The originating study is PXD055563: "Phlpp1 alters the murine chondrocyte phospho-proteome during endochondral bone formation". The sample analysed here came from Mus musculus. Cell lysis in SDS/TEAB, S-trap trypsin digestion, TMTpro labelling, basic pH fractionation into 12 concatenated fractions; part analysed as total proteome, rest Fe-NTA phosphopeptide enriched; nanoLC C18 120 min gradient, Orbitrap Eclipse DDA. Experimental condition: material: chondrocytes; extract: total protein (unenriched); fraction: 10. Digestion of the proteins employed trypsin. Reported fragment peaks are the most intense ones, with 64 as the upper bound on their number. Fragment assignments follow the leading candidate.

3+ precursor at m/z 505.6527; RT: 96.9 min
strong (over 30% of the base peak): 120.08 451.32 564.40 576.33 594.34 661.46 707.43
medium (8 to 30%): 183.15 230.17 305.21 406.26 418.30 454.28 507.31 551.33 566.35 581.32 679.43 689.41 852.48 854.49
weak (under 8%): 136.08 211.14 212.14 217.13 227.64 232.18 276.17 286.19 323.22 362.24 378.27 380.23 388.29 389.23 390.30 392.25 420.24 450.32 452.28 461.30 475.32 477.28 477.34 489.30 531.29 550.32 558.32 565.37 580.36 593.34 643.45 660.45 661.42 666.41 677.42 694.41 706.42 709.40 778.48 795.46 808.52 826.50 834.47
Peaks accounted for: y1 (451.32), y2 (564.40), y3 (661.46), y4 (808.52), y5++ (461.30), b1 (406.26), b2 (507.31), b3 (594.34), b4 (707.43), b5 (854.49), y3-H2O (643.45), b2-H2O (489.30), b3-H2O (576.33), b4-H2O (689.41), a1 (378.27), a3 (566.35), a4 (679.43), a5 (826.50), PI-CO internal (183.15), PI internal (211.14), F immonium (120.08), cleaved tag (305.21)
ID: (tmtpro)-TTSLFPIK(tmtpro) (confidence 0.99)
Mods: a TMTpro tag on the N-terminus and a TMTpro tag on K8; Molecular formula: C59[13C]14H121N11[15N]4O18; Calculated mass: 1513.9365 Da; Matched intensity: 76%; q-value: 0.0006; Protein: Sorting nexin-1 (Snx1, Q9WV80); Protein's organism: Mus musculus; Order not fixed by the main ion series: none